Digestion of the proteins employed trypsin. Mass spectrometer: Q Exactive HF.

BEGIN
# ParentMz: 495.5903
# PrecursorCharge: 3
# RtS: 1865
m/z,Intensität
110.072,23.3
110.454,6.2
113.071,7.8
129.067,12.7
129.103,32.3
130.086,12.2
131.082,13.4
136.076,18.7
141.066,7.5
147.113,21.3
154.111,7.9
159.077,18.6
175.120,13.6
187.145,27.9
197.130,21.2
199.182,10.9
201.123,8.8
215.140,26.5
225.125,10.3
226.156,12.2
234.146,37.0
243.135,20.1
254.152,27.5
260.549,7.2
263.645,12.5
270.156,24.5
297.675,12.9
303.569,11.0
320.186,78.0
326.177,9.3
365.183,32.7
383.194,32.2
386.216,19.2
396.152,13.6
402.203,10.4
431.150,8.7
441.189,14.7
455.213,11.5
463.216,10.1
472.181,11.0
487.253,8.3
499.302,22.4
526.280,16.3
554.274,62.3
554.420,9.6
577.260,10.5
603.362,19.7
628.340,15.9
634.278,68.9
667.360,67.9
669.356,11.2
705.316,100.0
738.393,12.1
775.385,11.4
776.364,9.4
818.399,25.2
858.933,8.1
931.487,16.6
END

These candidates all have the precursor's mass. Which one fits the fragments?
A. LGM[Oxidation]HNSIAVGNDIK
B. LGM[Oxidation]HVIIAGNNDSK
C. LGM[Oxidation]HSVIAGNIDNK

Select B (LGM[Oxidation]HVIIAGNNDSK).

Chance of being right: 0.99
Peak labels: {"y(7)": 705.316, "y(6)": 634.278, "b(6)": 667.360, "b(5)": 554.274, "y(2)": 234.146, "y(1)-H2O": 129.103, "b(3)-CH4SO": 254.152, "y(8)": 818.399, "Imm-H": 110.072, "y(1)": 147.113, "b(6)-CH4SO": 603.362, "y(9)": 931.487, "a(5)": 526.280, "internal GM[Oxidation]HV": 441.189, "y(1)-NH3": 130.086, "b(4)": 455.213, "y(5)": 577.260, "y(4)": 463.216, "internal NNDS": 431.150}